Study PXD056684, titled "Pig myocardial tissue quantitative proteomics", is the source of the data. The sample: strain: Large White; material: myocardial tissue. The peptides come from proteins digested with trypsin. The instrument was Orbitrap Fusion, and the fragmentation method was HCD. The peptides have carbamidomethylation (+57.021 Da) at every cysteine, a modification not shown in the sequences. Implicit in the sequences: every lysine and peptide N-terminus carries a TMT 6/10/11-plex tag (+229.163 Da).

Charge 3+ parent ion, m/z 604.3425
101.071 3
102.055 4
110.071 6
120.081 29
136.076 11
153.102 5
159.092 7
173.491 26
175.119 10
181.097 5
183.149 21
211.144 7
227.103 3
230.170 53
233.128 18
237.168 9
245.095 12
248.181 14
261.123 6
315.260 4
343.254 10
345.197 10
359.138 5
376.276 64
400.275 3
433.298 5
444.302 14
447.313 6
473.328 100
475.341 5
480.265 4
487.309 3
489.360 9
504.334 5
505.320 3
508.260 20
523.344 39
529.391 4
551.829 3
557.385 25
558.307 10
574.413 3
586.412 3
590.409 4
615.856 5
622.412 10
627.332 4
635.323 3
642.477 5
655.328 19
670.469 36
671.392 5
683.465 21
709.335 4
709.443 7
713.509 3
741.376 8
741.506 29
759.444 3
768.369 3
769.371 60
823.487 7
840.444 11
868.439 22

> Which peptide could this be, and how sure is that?
DYFNVPYPLPK - 0.99

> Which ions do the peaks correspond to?
120.08 [imm F]; 136.08 [imm Y]; 183.15 [int. PL-CO]; 211.14 [int. PL]; 230.17 [intact tag]; 233.13 [int. PY-CO]; 237.17 [y2++]; 261.12 [int. PY]; 345.20 [b1]; 376.28 [y1]; 473.33 [y2]; 480.27 [a2]; 508.26 [b2]; 586.41 [y3]; 627.33 [a3]; 655.33 [b3]; 683.47 [y4]; 741.38 [a4]; 769.37 [b4]; 840.44 [a5]; 868.44 [b5]